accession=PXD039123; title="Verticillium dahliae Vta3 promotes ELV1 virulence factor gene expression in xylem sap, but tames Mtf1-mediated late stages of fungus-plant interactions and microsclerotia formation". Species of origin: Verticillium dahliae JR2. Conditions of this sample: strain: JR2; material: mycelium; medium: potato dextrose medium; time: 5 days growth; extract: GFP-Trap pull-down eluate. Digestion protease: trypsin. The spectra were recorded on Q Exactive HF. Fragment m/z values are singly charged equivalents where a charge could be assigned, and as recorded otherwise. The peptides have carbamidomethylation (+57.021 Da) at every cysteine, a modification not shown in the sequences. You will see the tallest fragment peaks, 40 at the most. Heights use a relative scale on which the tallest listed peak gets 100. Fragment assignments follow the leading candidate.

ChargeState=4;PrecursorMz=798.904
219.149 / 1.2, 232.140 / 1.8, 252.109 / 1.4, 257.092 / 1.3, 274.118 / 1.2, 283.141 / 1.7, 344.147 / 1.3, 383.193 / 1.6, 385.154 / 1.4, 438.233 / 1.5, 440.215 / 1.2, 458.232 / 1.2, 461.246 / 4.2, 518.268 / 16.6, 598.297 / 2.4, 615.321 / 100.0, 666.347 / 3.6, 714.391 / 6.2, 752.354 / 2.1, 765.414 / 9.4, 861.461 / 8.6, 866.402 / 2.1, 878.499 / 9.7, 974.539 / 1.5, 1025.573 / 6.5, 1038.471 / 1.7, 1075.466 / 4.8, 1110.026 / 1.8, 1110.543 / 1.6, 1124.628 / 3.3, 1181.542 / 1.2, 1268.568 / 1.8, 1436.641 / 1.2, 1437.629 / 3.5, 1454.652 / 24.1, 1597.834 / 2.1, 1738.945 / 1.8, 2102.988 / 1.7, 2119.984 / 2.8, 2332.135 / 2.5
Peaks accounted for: b2 274.12, PGGA internal 283.14, DLD internal 344.15, b3-H2O 385.15, DPPK internal 438.23, y5 461.25, y6 518.27, y7-NH3 598.30, y7 615.32, PPKDLD internal 666.35, y8 714.39, y9 861.46, y10 974.54, b9 1038.47, b20++ 1110.03, b13-H2O 1436.64, b13-NH3 1437.63, b13 1454.65, y17 1738.95, b19-NH3 2102.99, b19 2119.98, b21 2332.14
Candidate: WSESVNPTHTLSDPPKDLDVLFVPGGAGTR - high, 90%
Mods: none; Molecular formula: C142H218N38O46; Calculated monoisotopic mass: 3191.5887 Da; Order not shown by the fragments: W1-S2, E3-H9, T10-D13, P14-D19, G26-R30